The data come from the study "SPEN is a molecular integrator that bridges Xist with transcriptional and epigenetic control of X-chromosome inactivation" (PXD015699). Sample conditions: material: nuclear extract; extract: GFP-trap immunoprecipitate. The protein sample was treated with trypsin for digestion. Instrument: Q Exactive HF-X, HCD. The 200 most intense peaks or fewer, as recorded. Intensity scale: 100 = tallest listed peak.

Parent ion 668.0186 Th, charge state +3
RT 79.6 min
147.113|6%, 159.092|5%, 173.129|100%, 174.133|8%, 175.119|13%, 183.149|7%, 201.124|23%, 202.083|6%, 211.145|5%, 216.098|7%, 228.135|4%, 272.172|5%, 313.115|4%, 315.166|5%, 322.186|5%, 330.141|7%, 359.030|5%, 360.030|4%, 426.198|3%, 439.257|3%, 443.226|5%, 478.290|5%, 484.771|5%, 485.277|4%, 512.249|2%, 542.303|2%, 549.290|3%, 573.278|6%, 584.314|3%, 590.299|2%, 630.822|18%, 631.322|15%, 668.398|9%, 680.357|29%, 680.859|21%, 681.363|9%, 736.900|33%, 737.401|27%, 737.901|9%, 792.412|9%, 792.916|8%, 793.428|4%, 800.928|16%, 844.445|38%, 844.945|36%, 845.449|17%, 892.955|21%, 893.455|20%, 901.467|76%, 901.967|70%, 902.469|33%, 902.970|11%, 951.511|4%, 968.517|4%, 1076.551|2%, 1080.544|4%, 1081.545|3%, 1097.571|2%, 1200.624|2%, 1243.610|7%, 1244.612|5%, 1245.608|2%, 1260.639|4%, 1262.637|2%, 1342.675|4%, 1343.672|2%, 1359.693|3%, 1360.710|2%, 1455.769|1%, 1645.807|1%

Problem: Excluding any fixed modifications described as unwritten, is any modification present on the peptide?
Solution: None to report.

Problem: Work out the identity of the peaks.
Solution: [(173.129, "a(2)"), (174.133, "a(2) 13C"), (175.119, "y(1)"), (201.124, "b(2)"), (202.083, "int NS"), (216.098, "int SQ"), (228.135, "int LN"), (315.166, "b(3)"), (322.186, "y(2)"), (330.141, "int NSQ"), (443.226, "int LNSQ"), (478.290, "y(3)"), (484.771, "y(7)^2+"), (485.277, "y(7)^2+ 13C"), (512.249, "b(5)-H2O"), (549.290, "y(8)^2+"), (630.822, "y(9)^2+"), (631.322, "y(9)^2+ 13C"), (680.357, "y(10)^2+"), (680.859, "y(10)^2+ 13C"), (681.363, "y(10)^2+ 13C2"), (736.900, "y(11)^2+"), (737.401, "y(11)^2+ 13C"), (737.901, "y(11)^2+ 13C2"), (792.412, "y(12)-NH3^2+"), (792.916, "y(12)-NH3^2+ 13C"), (800.928, "y(12)^2+"), (844.445, "y(13)^2+"), (844.945, "y(13)^2+ 13C"), (845.449, "y(13)^2+ 13C2"), (892.955, "y(14)-NH3^2+"), (893.455, "y(14)-NH3^2+ 13C"), (901.467, "y(14)^2+"), (901.967, "y(14)^2+ 13C"), (902.469, "y(14)^2+ 13C2"), (902.970, "y(14)^2+ 13C3"), (951.511, "y(7)-NH3"), (1080.544, "y(8)-NH3"), (1081.545, "y(8)-NH3 13C"), (1097.571, "y(8)"), (1243.610, "y(9)-NH3"), (1244.612, "y(9)-NH3 13C"), (1245.608, "y(9)-NH3 13C2"), (1260.639, "y(9)"), (1342.675, "y(10)-NH3"), (1343.672, "y(10)-NH3 13C"), (1455.769, "y(11)-NH3")]

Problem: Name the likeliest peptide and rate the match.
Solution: {"SLNSQLVYEYVVERFR": "confident"}

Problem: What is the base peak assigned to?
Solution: Assignment for m/z 173.129: a(2), i.e. the first 2 residues (SL), charge 1+, minus CO.